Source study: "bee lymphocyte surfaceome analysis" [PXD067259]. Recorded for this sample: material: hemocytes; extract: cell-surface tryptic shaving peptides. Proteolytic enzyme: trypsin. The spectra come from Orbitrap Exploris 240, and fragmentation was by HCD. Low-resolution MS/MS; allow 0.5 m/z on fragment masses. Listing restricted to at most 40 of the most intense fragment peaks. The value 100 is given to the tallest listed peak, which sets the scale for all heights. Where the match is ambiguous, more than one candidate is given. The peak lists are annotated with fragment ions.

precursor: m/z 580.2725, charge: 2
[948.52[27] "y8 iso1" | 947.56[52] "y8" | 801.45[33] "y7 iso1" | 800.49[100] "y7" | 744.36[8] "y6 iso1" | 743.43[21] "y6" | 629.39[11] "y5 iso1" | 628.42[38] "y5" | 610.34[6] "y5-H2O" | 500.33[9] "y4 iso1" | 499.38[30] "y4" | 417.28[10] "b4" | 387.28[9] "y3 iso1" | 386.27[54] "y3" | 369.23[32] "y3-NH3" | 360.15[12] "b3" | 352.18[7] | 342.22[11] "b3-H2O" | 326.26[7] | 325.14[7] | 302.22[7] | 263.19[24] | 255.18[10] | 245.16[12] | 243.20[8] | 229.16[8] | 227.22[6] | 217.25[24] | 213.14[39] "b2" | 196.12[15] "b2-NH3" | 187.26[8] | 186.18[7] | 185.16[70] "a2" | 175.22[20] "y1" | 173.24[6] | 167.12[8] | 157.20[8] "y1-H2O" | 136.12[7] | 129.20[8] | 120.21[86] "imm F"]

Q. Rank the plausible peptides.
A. DPFGDELPNR
Estimated probability: 0.99